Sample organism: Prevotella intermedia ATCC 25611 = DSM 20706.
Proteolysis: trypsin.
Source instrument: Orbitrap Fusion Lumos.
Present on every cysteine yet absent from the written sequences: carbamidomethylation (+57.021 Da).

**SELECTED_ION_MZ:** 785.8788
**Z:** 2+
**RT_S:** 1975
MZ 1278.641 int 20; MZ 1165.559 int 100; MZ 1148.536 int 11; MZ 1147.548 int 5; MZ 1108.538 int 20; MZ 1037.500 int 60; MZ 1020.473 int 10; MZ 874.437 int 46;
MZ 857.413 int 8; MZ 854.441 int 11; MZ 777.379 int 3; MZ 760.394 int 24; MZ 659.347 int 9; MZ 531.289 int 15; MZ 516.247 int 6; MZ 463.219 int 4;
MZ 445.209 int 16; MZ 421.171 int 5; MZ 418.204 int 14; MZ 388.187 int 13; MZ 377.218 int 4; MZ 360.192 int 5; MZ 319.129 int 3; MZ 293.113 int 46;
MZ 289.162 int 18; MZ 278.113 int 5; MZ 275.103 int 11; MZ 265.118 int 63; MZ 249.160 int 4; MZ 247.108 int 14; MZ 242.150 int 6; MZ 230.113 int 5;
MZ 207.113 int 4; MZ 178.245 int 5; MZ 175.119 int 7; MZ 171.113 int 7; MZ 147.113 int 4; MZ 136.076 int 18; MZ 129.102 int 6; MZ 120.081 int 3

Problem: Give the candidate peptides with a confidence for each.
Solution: EYIGAYNTQLEGGR, firm, 99%

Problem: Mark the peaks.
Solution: 1165.559 (y11) | 265.118 (a2) | 1037.500 (y9) | 874.437 (y8) | 293.113 (b2) | 760.394 (y7) | 1278.641 (y12) | 1108.538 (y10) | 136.076 (Imm-Y) | 289.162 (y3) | 445.209 (b4-18) | 531.289 (y5) | 418.204 (y4) | 388.187 (b3-18) | 1148.536 (y11-17) | 275.103 (b2-18) | 1020.473 (y9-17) | 659.347 (y6) | 857.413 (y8-17) | 175.119 (y1) | 171.113 (internal-IG) | 516.247 (b5-18) | 242.150 (internal-QL) | 230.113 (internal-TQ) | 1147.548 (y11-18) | 278.113 (internal-YN) | 463.219 (b4)

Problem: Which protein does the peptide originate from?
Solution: Sulfatase (CTI18_02365, A0A2G8I9Y1), residues 296 to 309 (not unique: other genes encoding it, 13).